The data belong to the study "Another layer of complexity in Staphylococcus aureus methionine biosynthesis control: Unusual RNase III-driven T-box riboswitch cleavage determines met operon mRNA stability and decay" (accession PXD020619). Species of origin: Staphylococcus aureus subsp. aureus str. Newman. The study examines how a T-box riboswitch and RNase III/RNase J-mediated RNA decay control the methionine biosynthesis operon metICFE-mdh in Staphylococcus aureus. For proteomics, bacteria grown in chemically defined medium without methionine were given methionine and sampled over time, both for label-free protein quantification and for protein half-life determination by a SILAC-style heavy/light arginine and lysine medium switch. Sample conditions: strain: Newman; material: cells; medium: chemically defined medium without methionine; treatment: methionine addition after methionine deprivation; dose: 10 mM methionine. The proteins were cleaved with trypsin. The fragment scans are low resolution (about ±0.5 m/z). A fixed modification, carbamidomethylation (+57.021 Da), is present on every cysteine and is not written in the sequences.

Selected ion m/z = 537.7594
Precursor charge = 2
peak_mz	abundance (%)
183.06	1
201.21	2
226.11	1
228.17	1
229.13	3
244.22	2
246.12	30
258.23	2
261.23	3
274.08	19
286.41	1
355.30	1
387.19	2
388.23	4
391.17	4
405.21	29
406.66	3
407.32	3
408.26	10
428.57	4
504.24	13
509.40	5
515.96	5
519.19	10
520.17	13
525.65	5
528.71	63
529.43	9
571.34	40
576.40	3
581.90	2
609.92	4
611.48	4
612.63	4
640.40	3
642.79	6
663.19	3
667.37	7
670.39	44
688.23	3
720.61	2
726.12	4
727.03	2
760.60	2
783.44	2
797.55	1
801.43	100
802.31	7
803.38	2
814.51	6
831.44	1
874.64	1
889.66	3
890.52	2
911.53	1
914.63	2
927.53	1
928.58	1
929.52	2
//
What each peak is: 261.23 is y(2), 408.26 is y(3), 571.34 is y(4), 670.39 is y(5), 801.43 is y(6), 914.63 is y(7), 274.08 is b(2), 405.21 is b(3), 504.24 is b(4), 667.37 is b(5), 814.51 is b(6), 391.17 is y(3)-NH3, 246.12 is a(2), 528.71 is prec-H2O^2, 802.31 is y(6) iso1
Hits:
  CLMVYFNK - 0.99
PTMs: only the fixed ones
Chemical formula: C49H75N11O12S2
Monoisotopic mass: 1073.5038 Da
Mass error: +0.4 ppm
Explained intensity: 73%
Bond coverage: 6 of 7
From protein: phosphoglycerate mutase (2,3-diphosphoglycerate-dependent) (NWMN_0367, A0A0H3K6X8)
Position in protein: 166-173
Precursor neutral mass: 1073.504 Da
Order not fixed by the main ion series: N7-K8